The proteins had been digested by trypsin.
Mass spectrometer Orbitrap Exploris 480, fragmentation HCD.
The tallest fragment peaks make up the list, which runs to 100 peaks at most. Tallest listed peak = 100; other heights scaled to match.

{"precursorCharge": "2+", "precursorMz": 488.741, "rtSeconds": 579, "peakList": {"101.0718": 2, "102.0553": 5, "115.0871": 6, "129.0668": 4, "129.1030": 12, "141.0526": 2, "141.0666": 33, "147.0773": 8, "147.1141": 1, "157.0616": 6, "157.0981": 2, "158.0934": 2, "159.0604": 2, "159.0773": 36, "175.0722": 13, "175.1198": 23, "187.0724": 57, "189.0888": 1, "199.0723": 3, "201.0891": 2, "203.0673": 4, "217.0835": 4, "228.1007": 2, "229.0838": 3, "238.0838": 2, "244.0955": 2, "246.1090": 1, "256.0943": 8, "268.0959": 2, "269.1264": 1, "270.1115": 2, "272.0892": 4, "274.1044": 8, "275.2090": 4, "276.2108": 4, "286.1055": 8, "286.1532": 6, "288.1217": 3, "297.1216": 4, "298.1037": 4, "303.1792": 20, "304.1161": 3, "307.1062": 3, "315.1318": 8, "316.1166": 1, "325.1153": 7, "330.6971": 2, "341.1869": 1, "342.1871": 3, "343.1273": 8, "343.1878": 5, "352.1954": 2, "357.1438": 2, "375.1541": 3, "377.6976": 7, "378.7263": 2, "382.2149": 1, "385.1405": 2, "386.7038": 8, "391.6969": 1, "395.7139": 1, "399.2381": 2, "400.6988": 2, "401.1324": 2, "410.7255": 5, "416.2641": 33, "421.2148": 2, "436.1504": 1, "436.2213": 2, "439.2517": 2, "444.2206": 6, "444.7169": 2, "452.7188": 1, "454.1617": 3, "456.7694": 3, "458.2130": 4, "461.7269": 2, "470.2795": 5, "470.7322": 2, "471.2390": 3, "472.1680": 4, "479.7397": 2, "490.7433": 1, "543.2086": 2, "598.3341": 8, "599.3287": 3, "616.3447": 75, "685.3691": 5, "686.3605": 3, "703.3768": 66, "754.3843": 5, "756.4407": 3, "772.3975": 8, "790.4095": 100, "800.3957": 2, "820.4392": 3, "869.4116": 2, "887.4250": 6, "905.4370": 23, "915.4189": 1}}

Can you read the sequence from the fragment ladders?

From precursor m/z 488.741 and charge 2+, the neutral mass comes to 975.467 Da.

From the C-terminus, the y series, with water plus one proton (19.018) as its origin:
y1 175.1198: +156.1020 = R
y2 303.1792: +128.0594 = Q
y3 416.2641: +113.0849 = L/I
y5 616.3447: +200.0806 = a gap, perhaps A + E, or C + P
y6 703.3768: +87.0321 = S
y7 790.4095: +87.0327 = S
y8 905.4370: +115.0275 = D
Whole peptide (MH+) minus the last y ion: 71.04 = A

The b ions, taken from the N-terminus, build up from a proton (1.007):
b 187.0724: +186.0651 = a gap, perhaps W, or A + D, or E + G
b 274.1044: +87.0320 = S

Reading, N- to C-terminus: ADSS(200.0806 Da)LQR (unresolved stretches are given as masses). Leu and Ile weigh the same, so both are written L.

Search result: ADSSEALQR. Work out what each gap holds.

Gap 200.0806 -> EA (200.080)
Its calculated mass is 975.462 Da, and the precursor gives 975.467.

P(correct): 0.99
Fragment ions:
790.4095  y7
616.3447  y5
703.3768  y6
187.0724  b2
159.0773  a2
416.2641  y3
175.1198  y1
905.4370  y8
303.1792  y2
175.0722  SS internal
147.0773  SS-CO internal
386.7038  y7-H2O^2
598.3341  y5-H2O
286.1055  SSE-H2O internal
772.3975  y7-H2O
274.1044  b3
256.0943  b3-H2O
343.1273  b4-H2O
157.0616  SS-H2O internal
286.1532  y2-NH3
444.2206  y8-H2O^2
887.4250  y8-H2O
685.3691  y6-H2O
343.1878  y6-H2O^2
470.2795  y4-NH3
102.0553  imm E
203.0673  DS internal
217.0835  SE internal
472.1680  b5-H2O
199.0723  SE-H2O internal
288.1217  SEA internal
375.1541  SSEA internal
304.1161  SSE internal
352.1954  y6^2
399.2381  y3-NH3
270.1115  SEA-H2O internal
479.7397  p-H2O^2
201.0891  EA internal
158.0934  y1-NH3
543.2086  b6-H2O
101.0718  imm Q
189.0888  SE-CO internal
246.1090  a3